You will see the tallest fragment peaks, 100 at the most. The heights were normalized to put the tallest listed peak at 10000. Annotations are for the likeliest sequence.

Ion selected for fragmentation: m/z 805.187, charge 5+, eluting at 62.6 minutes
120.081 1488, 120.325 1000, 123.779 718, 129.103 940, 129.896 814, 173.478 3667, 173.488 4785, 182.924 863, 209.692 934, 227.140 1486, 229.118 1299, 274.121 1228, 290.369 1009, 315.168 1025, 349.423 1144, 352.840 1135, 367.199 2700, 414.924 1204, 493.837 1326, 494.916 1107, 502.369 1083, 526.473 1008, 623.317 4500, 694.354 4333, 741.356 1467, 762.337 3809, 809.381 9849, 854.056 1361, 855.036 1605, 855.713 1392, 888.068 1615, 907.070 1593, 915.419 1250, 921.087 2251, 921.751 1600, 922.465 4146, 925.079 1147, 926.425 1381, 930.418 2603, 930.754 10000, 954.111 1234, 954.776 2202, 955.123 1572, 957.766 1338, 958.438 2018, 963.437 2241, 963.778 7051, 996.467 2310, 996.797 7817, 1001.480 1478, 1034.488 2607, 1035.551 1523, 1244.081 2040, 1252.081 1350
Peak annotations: 367.199 is y3; 623.317 is y6; 694.354 is y7; 809.381 is y8; 922.465 is y9; 1035.551 is y10; 227.140 is b2; 1001.480 is b9; 930.418 is b26 3+; 963.437 is b27 3+; 996.467 is b28 3+; 129.103 is y1-H2O; 963.778 is b27 3+ isotope; 996.797 is b28 3+ isotope
ID: [Acetyl]-ALC[Carbamidomethyl]NGDSKLENAGGDLKDGHHHYEGAVVILDAGAQYGK
Confidence in the match: 90%
Could also be: -
Calculated monoisotopic mass: 4020.9024 Da
Share of listed intensity explained: 43%
Bonds covered: 10 of 37
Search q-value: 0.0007
Organism: Homo sapiens
Precursor neutral mass: 4020.899 Da

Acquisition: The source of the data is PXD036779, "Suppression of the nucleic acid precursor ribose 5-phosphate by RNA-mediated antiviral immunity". The sample originates from Homo sapiens. The study asks how the antiviral kinase PKR changes host glucose metabolism, and proposes that it phosphorylates and inhibits ribose 5-phosphate isomerase A (RPIA). In this proteomics part, split-Venus-tagged RPIA was co-expressed in PKR-suppressed HEK293 cells with either wild-type PKR or kinase-dead PKR (K296R). Complexes were captured by GFP-Trap to map phosphorylated residues. Sample conditions: strain: HEK293 (PKR suppressed); material: cells; time: 48 h after transfection; extract: GFP-Trap pull-down, tryptic digest. Proteins were proteolysed with trypsin. Which instrument? Orbitrap Fusion.